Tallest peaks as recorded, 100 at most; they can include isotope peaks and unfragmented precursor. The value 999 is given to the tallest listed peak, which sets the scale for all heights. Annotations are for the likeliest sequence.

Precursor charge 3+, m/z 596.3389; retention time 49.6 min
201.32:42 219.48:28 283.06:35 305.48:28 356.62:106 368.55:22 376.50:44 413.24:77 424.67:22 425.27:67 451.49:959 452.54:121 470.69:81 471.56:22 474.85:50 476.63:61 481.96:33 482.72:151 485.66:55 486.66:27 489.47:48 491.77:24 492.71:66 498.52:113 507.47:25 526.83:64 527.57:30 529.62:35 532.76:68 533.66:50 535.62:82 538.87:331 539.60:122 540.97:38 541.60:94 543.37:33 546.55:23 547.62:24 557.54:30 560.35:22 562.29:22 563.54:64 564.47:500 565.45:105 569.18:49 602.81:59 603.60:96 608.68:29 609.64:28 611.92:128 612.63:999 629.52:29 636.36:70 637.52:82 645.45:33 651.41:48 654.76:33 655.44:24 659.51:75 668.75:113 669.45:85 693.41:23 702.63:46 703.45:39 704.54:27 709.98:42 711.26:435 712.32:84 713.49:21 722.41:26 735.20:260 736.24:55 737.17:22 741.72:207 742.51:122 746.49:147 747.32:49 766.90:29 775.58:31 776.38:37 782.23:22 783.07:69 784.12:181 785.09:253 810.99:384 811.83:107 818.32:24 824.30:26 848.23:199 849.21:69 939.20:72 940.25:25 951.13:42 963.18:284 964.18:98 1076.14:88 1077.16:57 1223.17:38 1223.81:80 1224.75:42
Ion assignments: 451.49 = y1, 452.54 = y1 13C, 470.69 = y5++, 482.72 = b6++, 526.83 = y6++, 538.87 = b7++, 564.47 = y2, 565.45 = y2 13C, 612.63 = b8++, 668.75 = b9++, 711.26 = y3, 712.32 = y3 13C, 735.20 = b4, 736.24 = b4 13C, 824.30 = y4, 848.23 = b5, 849.21 = b5 13C, 963.18 = b6, 964.18 = b6 13C
Sequence: (+304.21)-SDEVIDLM(+15.99)IK(+304.21) - 99%
PTMs: an iTRAQ 8-plex tag on the N-terminus, oxidation on M8 and an iTRAQ 8-plex tag on K10 | Calculated mass: 1786.0008 Da | Matched intensity: 50% | Bond coverage: 6 of 9 | Precursor neutral mass: 1785.995 Da

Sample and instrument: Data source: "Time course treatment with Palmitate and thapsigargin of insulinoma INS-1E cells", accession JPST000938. Species of origin: Rattus rattus. Sample details: material: INS-1E insulinoma cells; strain: INS-1E. The protein sample was treated with trypsin for digestion. Mass spectrometer: LTQ Orbitrap Velos. Fragmentation method: CID. Fragment masses are of low resolution, good to about 0.5 m/z.